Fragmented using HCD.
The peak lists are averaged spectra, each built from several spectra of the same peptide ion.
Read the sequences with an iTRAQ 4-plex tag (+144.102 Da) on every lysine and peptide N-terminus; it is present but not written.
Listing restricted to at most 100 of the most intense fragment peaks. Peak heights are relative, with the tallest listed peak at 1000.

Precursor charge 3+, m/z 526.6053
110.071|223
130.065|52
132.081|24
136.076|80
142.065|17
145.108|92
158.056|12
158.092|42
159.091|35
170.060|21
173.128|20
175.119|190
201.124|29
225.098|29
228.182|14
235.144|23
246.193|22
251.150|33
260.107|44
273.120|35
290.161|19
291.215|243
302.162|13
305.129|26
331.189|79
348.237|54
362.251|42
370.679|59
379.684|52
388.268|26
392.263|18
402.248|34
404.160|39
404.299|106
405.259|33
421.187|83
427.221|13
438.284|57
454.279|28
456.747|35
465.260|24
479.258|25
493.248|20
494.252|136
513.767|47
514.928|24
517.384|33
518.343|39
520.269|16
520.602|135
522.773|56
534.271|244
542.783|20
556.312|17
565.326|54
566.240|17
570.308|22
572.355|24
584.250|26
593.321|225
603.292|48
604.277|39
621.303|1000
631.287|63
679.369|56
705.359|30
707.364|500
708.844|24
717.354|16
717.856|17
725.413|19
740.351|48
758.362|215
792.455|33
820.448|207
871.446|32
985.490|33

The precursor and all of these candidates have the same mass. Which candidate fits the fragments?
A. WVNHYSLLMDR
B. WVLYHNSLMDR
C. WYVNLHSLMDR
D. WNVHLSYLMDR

Final answer: C, WYVNLHSLMDR. b and y ions with a match: 5 for A, 7 for B, 17 for C and 5 for D.

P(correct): 99%
Identified fragments:
mz,ion
110.071,imm(H)
136.076,imm(Y)
145.108,intact tag
158.092,y1-NH3
159.091,imm(W)
173.128,internal-SL-CO
175.119,y1
201.124,internal-SL
225.098,internal-HS
251.150,internal-LH
273.120,y2-NH3
331.189,b1
370.679,y6-H2O²⁺
379.684,y6²⁺
404.160,y3-NH3
421.187,y3
427.221,y7-H2O²⁺
479.258,b6²⁺
493.248,y8²⁺
494.252,b2
513.767,b7-H2O²⁺
520.602,precursor-H2O³⁺
522.773,b7²⁺
534.271,y4
542.783,y9²⁺
565.326,a3
570.308,b8-H2O²⁺
593.321,b3
603.292,y5-H2O
604.277,y5-NH3
621.303,y5
679.369,a4
707.364,b4
740.351,y6-H2O
758.362,y6
792.455,a5
820.448,b5
871.446,y7
985.490,y8